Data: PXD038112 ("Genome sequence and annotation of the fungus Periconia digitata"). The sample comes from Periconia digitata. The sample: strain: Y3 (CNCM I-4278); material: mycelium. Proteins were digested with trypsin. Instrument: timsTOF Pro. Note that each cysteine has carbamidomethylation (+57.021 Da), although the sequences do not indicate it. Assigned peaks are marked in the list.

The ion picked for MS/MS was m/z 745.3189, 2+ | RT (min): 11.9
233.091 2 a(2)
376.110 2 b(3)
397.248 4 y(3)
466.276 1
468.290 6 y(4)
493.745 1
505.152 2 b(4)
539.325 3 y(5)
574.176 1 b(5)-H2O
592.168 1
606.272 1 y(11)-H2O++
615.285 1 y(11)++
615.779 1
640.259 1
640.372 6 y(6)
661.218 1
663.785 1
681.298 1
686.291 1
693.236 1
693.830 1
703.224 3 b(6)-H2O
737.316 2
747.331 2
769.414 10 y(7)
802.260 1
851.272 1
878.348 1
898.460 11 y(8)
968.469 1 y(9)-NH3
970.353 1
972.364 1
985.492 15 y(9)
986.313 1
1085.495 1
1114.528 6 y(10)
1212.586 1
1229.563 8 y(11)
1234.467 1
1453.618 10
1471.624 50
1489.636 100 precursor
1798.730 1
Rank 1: EMDESEETAAHIK
ID confidence: very high, 99%
Modifications: none; Formula: C60H96N16O26S; Monoisotopic mass: 1488.6402 Da; Cleavages seen: 9 of 12; Species: Periconia digitata; Observed mass: 1488.623 Da; Residues the ladder does not order: E1-M2, H11-K13